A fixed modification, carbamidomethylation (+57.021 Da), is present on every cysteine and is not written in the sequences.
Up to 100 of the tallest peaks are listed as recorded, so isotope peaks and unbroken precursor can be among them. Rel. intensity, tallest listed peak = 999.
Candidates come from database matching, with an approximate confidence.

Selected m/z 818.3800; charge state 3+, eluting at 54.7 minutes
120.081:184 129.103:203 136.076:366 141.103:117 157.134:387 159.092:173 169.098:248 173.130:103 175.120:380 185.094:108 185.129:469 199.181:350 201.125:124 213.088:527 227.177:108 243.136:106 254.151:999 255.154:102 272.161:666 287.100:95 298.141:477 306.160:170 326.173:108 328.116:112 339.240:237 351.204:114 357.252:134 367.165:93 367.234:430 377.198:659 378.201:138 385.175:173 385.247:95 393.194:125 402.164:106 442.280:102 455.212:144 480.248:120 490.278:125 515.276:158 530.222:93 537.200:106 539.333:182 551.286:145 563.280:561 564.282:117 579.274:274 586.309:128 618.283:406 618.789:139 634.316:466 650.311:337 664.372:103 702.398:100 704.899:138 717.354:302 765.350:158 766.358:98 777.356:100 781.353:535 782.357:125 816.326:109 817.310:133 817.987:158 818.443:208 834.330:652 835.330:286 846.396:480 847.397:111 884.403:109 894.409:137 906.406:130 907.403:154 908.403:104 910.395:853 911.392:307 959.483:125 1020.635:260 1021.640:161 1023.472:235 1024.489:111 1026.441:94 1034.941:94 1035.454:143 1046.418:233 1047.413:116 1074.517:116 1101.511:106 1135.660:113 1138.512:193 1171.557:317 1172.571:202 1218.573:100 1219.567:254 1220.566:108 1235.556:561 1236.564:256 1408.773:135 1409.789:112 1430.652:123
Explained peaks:
175.120,y1 +R
306.160,y2 +M
377.198,y3 +A
563.280,y4 +W
634.316,y5 +A
781.353,y6 +M(ox)
910.395,y7 +E
1023.472,y8 +I
1138.512,y9 +D
1235.556,y10 +P
618.283,y10^2
1034.941,y18^2
185.129,b2 +AL
272.161,b3 +S
385.247,b4 +L
1218.573,b12
1430.652,b14 +PD
717.354,y6-CH4SO
846.396,y7-CH4SO
959.483,y8-CH4SO
1171.557,y10-CH4SO
1026.441,y18-NH3^2
254.151,b3-H2O
367.234,b4-H2O
664.372,b7-H2O
157.134,a2
357.252,a4
141.103,int PA-CO
169.098,int PA
173.130,int LS-CO
185.094,int DP-CO
201.125,int LS
213.088,int DP
243.136,int IE
287.100,int GND
298.141,int PAE
326.173,int PDI
328.116,int DPD
385.175,int PAES
136.076,imm. Y
159.092,imm. W
255.154,b3-H2O M+1
378.201,y3 M+1
564.282,y4 M+1
618.789,y10^2 M+1
782.357,y6 M+1
847.397,y7-CH4SO M+1
911.392,y7 M+1
1172.571,y10-CH4SO M+1
1236.564,y10 M+1
Hits:
  ALSLPAESYGNDPDIEM(ox)AWAMR, 98%
Elemental formula: C106H161N27O36S2
Mass error: +5.8 ppm
Share of listed intensity explained: 64%
Source protein: Protein PBDC1 (PBDC1, Q9BVG4)
Location: 21-42
Neutral mass: 2452.118 Da

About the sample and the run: Species sampled: Homo sapiens. Peptides were fragmented with HCD.